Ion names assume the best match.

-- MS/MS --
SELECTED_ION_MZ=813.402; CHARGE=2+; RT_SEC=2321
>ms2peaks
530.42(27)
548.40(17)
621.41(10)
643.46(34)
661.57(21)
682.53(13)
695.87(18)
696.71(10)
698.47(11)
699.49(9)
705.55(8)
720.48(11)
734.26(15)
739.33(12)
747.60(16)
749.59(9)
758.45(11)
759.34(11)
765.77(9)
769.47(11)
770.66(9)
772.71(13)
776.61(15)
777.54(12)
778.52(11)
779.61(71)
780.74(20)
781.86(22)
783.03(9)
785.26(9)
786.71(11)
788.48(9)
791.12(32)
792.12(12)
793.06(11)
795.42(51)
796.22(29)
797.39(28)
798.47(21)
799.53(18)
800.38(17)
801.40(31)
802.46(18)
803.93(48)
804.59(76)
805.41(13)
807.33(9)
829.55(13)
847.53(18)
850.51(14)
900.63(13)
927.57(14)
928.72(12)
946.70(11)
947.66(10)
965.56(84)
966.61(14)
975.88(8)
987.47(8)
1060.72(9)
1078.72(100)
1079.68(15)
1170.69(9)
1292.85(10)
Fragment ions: b5-18 = 530.42, b5 = 548.40, y6 = 621.41, b6-18 = 643.46, b6 = 661.57, y14^2+ = 682.53, b7-18 = 758.45, b7 = 776.61, y8 = 779.61, y8 isotope = 780.74, precursor-18^2+ = 804.59, b8-18 = 829.55, b8 = 847.53, y9 = 850.51, y10 = 965.56, y10 isotope = 966.61, y11 = 1078.72, y11 isotope = 1079.68, y13 = 1292.85
Best match: VYATILN(+0.98)AGTNTDGSK
Match confidence: 90%
Molecular formula: C69H112N18O27
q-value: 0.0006
From protein: Fatty acid synthase (Fasn, P19096)
Species: Mus musculus

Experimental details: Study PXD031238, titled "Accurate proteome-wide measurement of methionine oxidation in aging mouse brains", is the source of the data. The sample comes from Mus musculus. Digestion protease: trypsin. Instrument used: Orbitrap Fusion Lumos. Fragmentation used: CID. Fragment masses are of low resolution, good to about 0.5 m/z.